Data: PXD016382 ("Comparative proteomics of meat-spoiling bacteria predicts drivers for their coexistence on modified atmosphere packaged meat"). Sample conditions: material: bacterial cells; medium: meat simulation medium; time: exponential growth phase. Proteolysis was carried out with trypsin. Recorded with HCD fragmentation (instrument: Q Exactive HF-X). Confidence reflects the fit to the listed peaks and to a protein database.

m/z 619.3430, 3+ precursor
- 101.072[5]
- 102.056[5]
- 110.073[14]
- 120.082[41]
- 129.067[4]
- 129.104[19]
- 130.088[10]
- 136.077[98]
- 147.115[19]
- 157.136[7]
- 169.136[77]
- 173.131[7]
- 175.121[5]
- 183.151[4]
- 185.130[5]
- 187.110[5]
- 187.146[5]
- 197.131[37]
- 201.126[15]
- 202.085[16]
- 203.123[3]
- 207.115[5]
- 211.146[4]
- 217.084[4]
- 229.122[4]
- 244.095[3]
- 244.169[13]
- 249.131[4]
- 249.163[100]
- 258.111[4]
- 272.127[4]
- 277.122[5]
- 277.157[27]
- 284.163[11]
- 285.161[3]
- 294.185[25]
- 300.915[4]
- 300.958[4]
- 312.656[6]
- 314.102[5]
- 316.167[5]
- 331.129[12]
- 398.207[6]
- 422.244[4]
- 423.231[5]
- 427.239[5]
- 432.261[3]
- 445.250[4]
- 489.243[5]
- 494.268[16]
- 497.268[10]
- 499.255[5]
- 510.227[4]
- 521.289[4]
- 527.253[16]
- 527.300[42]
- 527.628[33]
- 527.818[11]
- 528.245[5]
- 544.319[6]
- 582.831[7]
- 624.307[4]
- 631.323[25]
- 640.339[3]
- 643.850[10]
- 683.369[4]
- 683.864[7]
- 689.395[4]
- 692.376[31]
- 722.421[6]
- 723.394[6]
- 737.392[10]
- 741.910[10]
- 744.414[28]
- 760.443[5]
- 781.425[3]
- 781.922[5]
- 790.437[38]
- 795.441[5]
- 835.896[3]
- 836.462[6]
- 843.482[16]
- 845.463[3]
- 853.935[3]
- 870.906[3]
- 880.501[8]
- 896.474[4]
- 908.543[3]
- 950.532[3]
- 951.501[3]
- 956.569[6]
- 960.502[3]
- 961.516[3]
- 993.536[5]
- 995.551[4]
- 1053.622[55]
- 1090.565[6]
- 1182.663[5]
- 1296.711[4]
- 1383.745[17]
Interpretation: IYPVSNEPLVLHAEFK (confidence 99%)
Theoretical neutral mass: 1854.9880 Da
Precursor mass error: +10.3 ppm
Backbone bonds with an ion: 14 of 15
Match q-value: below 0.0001
Order not shown by the fragments: I1-Y2
Identified fragments: 102.056 -> E immonium; 110.073 -> H immonium; 120.082 -> F immonium; 129.104 -> y1-H2O; 130.088 -> y1-NH3; 136.077 -> Y immonium; 147.115 -> y1; 169.136 -> internal PV-CO; 183.151 -> internal PL-CO; 187.110 -> internal VS; 197.131 -> internal PV; 202.085 -> internal SN; 211.146 -> internal PL; 244.095 -> internal NE; 249.163 -> a2; 277.122 -> internal EF; 277.157 -> b2; 284.163 -> internal PVS; 294.185 -> y2; 316.167 -> y5++; 331.129 -> internal SNE; 398.207 -> internal PVSN; 422.244 -> y7++; 423.231 -> y3; 494.268 -> y4; 527.253 -> internal PVSNE; 582.831 -> y10-H2O++; 624.307 -> internal PVSNEP; 631.323 -> y5; 683.369 -> y12-H2O++; 683.864 -> y12-NH3++; 692.376 -> y12++; 741.910 -> y13++; 744.414 -> y6; 781.425 -> y14-H2O++; 781.922 -> b14++; 790.437 -> y14++; 843.482 -> y7; 956.569 -> y8; 1053.622 -> y9; 1182.663 -> y10; 1296.711 -> y11; 1383.745 -> y12